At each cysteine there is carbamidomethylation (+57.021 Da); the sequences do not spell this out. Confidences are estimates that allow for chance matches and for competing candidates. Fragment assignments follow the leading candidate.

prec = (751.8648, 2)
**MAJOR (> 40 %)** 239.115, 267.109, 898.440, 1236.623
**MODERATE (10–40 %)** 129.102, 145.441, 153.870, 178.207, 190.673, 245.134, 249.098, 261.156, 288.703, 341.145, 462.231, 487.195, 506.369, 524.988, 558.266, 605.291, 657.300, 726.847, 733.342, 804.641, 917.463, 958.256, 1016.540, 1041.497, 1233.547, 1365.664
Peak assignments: 261.156 (y(2)+ +NK), 462.231 (y(4)+ +SN), 605.291 (y(5)+ +E[Methyl]), 733.342 (y(6)+ +Q), 917.463 (y(8)+ +AL), 1016.540 (y(9)+ +V), 1236.623 (y(11)+ +GY), 1365.664 (y(12)+ +E), 267.109 (b(2)+ +HE), 487.195 (b(4)+ +GY), 657.300 (b(6)+ +VA), 898.440 (b(8)+ +LQ), 1041.497 (b(9)+ +E[Methyl]), 129.102 (y(1)-H2O+), 249.098 (b(2)-H2O+), 239.115 (a(2)+)
Rank 1: HEGYVALQE[Methyl]SNNK
Posterior probability: 0.90
Other contenders: none in contention
Mods: methylation on E9
Formula: C64H99N19O23
Mass error: -0.7 ppm
Intensity explained: 74%
Backbone bonds with an ion: 9 of 12
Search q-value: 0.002
Taxon: Flavobacterium johnsoniae
Measured neutral mass: 1501.715 Da

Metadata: Sample source (organism): Flavobacterium johnsoniae UW101. Sample conditions: strain: UW101; extract: SDS-PAGE gel bands, trypsin digest. The sample was digested using trypsin. The peptides were measured on Orbitrap Fusion Lumos.